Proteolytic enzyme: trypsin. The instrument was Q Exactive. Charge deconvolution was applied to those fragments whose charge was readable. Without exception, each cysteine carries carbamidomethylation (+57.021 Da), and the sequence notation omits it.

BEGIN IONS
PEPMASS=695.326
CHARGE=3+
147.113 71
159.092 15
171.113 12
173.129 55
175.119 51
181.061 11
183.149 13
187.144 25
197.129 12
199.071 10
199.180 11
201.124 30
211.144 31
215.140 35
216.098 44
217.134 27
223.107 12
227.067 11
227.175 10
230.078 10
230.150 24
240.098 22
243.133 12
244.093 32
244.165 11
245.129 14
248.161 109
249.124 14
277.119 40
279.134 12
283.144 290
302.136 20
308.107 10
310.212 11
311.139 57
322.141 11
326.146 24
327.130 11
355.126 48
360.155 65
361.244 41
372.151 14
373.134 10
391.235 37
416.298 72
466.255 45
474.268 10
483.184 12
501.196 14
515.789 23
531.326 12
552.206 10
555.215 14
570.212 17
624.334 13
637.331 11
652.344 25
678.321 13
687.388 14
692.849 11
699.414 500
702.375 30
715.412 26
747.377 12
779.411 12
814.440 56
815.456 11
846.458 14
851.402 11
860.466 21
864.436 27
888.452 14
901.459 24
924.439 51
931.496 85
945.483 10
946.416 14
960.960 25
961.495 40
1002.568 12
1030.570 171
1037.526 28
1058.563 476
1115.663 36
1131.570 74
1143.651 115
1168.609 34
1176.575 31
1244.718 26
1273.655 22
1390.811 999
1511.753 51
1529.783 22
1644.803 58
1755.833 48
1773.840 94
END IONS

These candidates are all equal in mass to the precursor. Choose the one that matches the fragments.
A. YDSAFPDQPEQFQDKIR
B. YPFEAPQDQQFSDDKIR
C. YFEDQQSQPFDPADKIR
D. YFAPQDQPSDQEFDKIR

Answer: C
b and y ions matched: 4 for A, 4 for B, 14 for C and 6 for D.

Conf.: high, 99%
Peak labels: 175.119 is y1, 283.144 is a2, 311.139 is b2, 355.126 is int(EDQ-H2O), 360.155 is int(PFD), 372.151 is int(DQQ), 373.134 is int(EDQ), 416.298 is y3, 501.196 is int(EDQQ), 531.326 is y4, 555.215 is b4, 637.331 is y11^2, 692.849 is y12-NH3^2, 699.414 is y6, 814.440 is y7, 960.960 is y16^2, 1058.563 is y9, 1168.609 is y10-H2O, 1273.655 is y11, 1511.753 is y13-H2O, 1529.783 is y13, 1644.803 is y14, 1755.833 is y15-H2O, 1773.840 is y15